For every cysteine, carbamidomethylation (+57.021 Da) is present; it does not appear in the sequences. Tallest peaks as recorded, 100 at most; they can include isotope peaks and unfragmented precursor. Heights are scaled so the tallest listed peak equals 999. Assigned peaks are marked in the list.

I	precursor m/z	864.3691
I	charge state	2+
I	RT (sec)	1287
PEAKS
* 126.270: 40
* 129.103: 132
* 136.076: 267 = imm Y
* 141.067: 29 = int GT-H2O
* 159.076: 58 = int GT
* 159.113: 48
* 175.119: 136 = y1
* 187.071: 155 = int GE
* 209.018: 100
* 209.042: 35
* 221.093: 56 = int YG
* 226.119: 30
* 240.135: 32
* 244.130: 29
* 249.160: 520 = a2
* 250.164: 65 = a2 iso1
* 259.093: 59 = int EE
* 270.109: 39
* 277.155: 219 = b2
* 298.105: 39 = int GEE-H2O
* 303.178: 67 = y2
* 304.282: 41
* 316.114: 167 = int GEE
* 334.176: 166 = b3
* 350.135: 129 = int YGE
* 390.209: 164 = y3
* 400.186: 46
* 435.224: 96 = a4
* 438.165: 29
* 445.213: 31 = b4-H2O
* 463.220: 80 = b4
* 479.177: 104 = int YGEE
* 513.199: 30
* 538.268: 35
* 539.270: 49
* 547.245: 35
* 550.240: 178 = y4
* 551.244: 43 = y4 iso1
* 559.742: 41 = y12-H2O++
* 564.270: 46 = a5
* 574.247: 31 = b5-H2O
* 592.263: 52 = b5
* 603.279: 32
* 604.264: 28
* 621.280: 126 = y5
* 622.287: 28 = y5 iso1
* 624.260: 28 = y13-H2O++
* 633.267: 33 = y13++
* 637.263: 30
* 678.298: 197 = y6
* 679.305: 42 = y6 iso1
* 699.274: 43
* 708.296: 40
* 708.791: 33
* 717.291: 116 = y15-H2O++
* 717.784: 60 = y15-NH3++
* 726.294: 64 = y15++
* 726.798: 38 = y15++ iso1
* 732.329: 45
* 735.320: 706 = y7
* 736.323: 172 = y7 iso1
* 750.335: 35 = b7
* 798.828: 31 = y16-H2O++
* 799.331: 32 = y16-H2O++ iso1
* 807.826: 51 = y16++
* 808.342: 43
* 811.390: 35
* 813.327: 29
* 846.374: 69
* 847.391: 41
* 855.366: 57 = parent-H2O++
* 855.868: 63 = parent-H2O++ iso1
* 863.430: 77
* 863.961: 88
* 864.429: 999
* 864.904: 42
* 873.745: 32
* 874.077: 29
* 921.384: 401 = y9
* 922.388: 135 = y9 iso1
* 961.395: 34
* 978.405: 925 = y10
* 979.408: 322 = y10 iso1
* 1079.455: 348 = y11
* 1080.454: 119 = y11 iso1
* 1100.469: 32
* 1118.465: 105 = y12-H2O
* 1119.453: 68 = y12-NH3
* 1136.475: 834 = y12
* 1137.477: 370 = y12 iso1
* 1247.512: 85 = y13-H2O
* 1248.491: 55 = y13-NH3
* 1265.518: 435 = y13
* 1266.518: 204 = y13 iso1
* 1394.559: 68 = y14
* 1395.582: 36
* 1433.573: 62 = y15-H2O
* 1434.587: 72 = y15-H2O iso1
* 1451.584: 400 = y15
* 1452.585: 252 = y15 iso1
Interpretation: LYGEEGTGGEGGACSQR
Certainty: 99%
Theoretical neutral mass: 1726.7217 Da
Species: Toxoplasma gondii
Measured neutral mass: 1726.724 Da
Order not fixed by the main ion series: G9-E10

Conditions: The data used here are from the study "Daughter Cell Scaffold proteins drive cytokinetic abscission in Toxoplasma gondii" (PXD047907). The sample under study is from Toxoplasma gondii GT1. Sample conditions: material: tachyzoites. The digesting enzyme was trypsin. MS instrument: Q Exactive.